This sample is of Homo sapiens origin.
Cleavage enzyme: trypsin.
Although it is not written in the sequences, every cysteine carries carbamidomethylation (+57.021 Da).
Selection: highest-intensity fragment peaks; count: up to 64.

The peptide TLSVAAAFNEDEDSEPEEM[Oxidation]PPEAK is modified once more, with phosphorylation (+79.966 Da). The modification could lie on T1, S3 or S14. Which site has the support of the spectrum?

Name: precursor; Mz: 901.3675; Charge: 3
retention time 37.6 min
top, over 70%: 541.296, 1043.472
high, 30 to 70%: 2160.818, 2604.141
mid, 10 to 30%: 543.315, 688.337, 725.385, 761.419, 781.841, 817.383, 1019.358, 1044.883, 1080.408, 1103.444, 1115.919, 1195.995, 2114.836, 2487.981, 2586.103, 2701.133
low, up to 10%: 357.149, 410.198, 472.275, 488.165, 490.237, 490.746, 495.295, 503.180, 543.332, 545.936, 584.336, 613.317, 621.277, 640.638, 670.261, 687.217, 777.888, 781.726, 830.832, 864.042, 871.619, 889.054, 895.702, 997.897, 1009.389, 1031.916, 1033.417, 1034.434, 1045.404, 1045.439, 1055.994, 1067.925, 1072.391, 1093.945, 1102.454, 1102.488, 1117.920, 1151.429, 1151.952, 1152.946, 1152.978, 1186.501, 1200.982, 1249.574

Putting the modification on S14 matches b6 at 543.315, b8 at 761.419 and y18^2 at 1080.408; putting it on S3 does not. The assignment to S14 agrees with b8 at 761.419, y18^2 at 1080.408 and y22 at 2487.981, while the assignment to T1 does not. Localized to S14: TLSVAAAFNEDEDS[Phospho]EPEEM[Oxidation]PPEAK.

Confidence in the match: 0.90
Ions assigned:
b5 472.28
int NEDE 488.17
int PEEM[Oxidation] 503.18
y5 541.30
b6 543.32
y11-98^2 621.28
y11^2 670.26
y6 688.34
b8 761.42
y7 817.38
precursor-17^3 895.70
y9 1043.47
y17^2 1044.88
y18^2 1080.41
y20-98^2 1102.45
b11-17 1102.49
y19^2 1115.92
y20^2 1151.43
y21^2 1200.98
y22 2487.98